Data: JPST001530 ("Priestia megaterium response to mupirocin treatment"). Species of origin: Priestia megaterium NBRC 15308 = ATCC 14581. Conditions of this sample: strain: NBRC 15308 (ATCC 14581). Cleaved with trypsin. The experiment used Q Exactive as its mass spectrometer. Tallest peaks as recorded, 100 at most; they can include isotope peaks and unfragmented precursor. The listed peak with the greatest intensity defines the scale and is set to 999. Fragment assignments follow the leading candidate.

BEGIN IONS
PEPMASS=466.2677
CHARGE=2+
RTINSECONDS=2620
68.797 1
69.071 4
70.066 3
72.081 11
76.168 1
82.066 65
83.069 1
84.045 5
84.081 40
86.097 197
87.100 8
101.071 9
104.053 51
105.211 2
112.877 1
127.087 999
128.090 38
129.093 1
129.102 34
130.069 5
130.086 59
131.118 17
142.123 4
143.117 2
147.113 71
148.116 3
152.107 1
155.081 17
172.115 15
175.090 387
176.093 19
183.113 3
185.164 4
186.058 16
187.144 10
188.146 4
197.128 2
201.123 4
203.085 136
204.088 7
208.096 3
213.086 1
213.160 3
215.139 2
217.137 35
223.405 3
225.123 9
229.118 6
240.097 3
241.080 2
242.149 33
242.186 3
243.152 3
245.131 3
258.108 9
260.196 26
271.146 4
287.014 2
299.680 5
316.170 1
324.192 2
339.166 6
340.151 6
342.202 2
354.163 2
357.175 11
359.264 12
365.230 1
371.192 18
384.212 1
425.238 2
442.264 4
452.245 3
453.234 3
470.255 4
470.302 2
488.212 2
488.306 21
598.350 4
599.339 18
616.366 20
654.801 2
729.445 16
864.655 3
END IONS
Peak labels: imm V at 72.081 | imm E-H2O at 84.045 | imm K-NH3 at 84.081 | imm L/I at 86.097 | imm L/I isotope at 87.100 | imm Q at 101.071 | imm M at 104.053 | y1-H2O at 129.102 | y1-NH3 at 130.086 | y1 at 147.113 | y1 isotope at 148.116 | a2 at 175.090 | a2 isotope at 176.093 | internal-VI-CO at 185.164 | internal-EV-CO at 201.123 | b2 at 203.085 | b2 isotope at 204.088 | internal-VI at 213.160 | internal-ML-CO at 217.137 | internal-EV at 229.118 | internal-QE-H2O at 240.097 | internal-LQ at 242.149 | y2-H2O at 242.186 | internal-LQ isotope at 243.152 | internal-ML at 245.131 | internal-QE at 258.108 | y2 at 260.196 | y5-H2O^2 at 299.680 | b3 at 316.170 | internal-EVI-H2O at 324.192 | internal-QEV-H2O at 339.166 | internal-EVI at 342.202 | internal-QEV at 357.175 | y3 at 359.264 | y6^2 at 365.230 | internal-LQE at 371.192 | y4 at 488.306 | y5-H2O at 598.350 | y5-NH3 at 599.339 | y5 at 616.366 | y6 at 729.445
Peptide matches:
1. AMLQEVIK, 99%
Formula: C41H74N10O12S | Monoisotopic mass: 930.5208 Da | Intensity explained: 51% | Backbone bonds with an ion: 6 of 7 | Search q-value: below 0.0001 | Protein's organism: Priestia megaterium | Precursor neutral mass: 930.521 Da